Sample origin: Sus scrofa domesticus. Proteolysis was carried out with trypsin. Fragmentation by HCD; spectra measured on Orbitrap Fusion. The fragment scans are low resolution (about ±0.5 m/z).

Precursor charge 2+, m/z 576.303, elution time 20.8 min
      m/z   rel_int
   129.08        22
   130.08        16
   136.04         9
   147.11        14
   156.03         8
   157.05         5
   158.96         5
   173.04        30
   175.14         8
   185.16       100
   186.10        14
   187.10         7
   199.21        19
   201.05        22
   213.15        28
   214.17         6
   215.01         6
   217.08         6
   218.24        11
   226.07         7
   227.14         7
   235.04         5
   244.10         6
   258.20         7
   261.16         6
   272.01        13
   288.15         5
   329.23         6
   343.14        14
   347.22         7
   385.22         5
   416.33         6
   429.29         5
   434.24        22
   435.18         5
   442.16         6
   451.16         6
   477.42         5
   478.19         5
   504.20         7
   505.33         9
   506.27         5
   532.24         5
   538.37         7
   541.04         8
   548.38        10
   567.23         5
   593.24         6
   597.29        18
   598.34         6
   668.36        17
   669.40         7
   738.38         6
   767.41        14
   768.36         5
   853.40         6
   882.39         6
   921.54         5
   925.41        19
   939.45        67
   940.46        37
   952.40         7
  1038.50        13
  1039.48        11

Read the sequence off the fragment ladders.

For precursor m/z 576.303 and charge 2+: neutral mass 1150.591 Da.

In the y series, reading runs from the C-terminus and begins at water plus a proton (19.018):
y1 147.11: +128.09 = K/Q
y2 218.24: +71.13 = A
y3 347.22: +128.98 = E
y4 434.24: +87.02 = S
y5 597.29: +163.05 = Y
y6 668.36: +71.07 = A
y7 767.41: +99.05 = V
y8 882.39: +114.98 = D
y9 939.45: +57.06 = G
y10 1038.50: +99.05 = V
Beyond the last y ion, up to the whole peptide (MH+): 113.10 = L/I

Reading the b ions from the N-terminus, with a proton (1.007) as the start:
b2 213.15: +212.14 = a gap (could be D + P, or L/I + V, in either order)
b4 385.22: +172.07 = a gap (could be A + T, or D + G, in either order)

The matched peptide reads IVGDVAYSEAK and has a calculated mass of 1150.587 Da. The masses do not tell L from I or K from Q, so that choice is not read from the ladders.

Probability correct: 0.99
Peak labels:
129.08  y1-18
136.04  immonium Y
147.11  y1
185.16  a2
201.05  y2-17
213.15  b2
218.24  y2
329.23  y3-18
347.22  y3
385.22  b4
434.24  y4
435.18  y4 iso1
597.29  y5
598.34  y5 iso1
668.36  y6
669.40  y6 iso1
767.41  y7
768.36  y7 iso1
882.39  y8
921.54  y9-18
939.45  y9
940.46  y9 iso1
1038.50  y10